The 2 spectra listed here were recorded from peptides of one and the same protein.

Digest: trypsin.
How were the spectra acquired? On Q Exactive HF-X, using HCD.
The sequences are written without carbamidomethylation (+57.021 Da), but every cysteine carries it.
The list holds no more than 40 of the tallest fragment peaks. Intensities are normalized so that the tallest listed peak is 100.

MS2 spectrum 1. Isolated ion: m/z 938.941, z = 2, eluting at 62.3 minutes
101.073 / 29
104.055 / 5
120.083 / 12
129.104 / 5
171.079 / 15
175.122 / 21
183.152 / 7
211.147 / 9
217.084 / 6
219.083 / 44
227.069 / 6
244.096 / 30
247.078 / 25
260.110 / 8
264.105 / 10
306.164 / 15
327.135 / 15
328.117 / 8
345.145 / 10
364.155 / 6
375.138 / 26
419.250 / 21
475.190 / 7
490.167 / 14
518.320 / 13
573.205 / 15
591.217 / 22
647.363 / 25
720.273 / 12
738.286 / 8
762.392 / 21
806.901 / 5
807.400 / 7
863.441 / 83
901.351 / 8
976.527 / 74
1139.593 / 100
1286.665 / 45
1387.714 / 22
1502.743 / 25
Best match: DMQDTFYITDEVLMR (very high, 99%)
Annotation:
101.073 / 29 (immonium Q)
104.055 / 5 (immonium M)
120.083 / 12 (immonium F)
129.104 / 5 (?)
171.079 / 15 (?)
175.122 / 21 (y1+)
183.152 / 7 (?)
211.147 / 9 (?)
217.084 / 6 (DT internal)
219.083 / 44 (a2+)
227.069 / 6 (?)
244.096 / 30 (QD internal)
247.078 / 25 (b2+)
260.110 / 8 (MQ internal)
264.105 / 10 (?)
306.164 / 15 (y2+)
327.135 / 15 (QDT-H2O internal)
328.117 / 8 (?)
345.145 / 10 (QDT internal)
364.155 / 6 (DTF internal)
375.138 / 26 (b3+)
419.250 / 21 (y3+)
475.190 / 7 (?)
490.167 / 14 (b4+)
518.320 / 13 (y4+)
573.205 / 15 (b5-H2O+)
591.217 / 22 (b5+)
647.363 / 25 (y5+)
720.273 / 12 (b6-H2O+)
738.286 / 8 (b6+)
762.392 / 21 (y6+)
806.901 / 5 (y13-H2O++)
807.400 / 7 (y13-H2O++ 13C)
863.441 / 83 (y7+)
901.351 / 8 (b7+)
976.527 / 74 (y8+)
1139.593 / 100 (y9+)
1286.665 / 45 (y10+)
1387.714 / 22 (y11+)
1502.743 / 25 (y12+)

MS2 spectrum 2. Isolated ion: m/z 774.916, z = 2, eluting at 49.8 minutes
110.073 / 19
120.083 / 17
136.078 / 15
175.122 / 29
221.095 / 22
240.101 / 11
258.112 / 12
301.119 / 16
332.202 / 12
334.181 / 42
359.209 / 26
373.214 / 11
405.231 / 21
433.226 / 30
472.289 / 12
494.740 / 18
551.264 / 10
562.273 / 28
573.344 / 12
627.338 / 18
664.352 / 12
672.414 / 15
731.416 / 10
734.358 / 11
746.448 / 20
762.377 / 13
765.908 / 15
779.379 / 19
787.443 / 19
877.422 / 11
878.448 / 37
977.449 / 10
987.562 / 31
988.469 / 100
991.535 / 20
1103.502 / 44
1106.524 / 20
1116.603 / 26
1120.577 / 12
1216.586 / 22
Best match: [Gln->pyro-Glu]-QLAHESIDVTLPSR (very high, 99%)
Annotation:
110.073 / 19 (immonium H)
120.083 / 17 (?)
136.078 / 15 (?)
175.122 / 29 (y1+)
221.095 / 22 (?)
240.101 / 11 (?)
258.112 / 12 (?)
301.119 / 16 (?)
332.202 / 12 (?)
334.181 / 42 (?)
359.209 / 26 (y3+)
373.214 / 11 (?)
405.231 / 21 (a4+)
433.226 / 30 (b4+)
472.289 / 12 (?)
494.740 / 18 (?)
551.264 / 10 (?)
562.273 / 28 (b5+)
573.344 / 12 (y5+)
627.338 / 18 (y11++)
664.352 / 12 (?)
672.414 / 15 (y6+)
731.416 / 10 (?)
734.358 / 11 (?)
746.448 / 20 (?)
762.377 / 13 (?)
765.908 / 15 (parent-H2O++)
779.379 / 19 (?)
787.443 / 19 (y7+)
877.422 / 11 (b8+)
878.448 / 37 (?)
977.449 / 10 (?)
987.562 / 31 (y9+)
988.469 / 100 (?)
991.535 / 20 (?)
1103.502 / 44 (?)
1106.524 / 20 (?)
1116.603 / 26 (y10+)
1120.577 / 12 (?)
1216.586 / 22 (?)
Further peaks fit a co-eluting peptide: YGIIDPETEIEDR [z=2] - 221.095 b2+, 334.181 b3+, 762.377 y6+, 988.469 y8+, 1103.502 y9+, 1216.586 y10+

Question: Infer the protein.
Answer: Phenylalanine--tRNA ligase alpha subunit (pheS, A0A1D2K9T7, Brochothrix thermosphacta).

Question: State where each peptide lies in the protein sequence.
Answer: QLAHESIDVTLPSR (88-101), DMQDTFYITDEVLMR (155-169).

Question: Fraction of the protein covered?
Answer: covered=29; length=347 residues; coverage=8%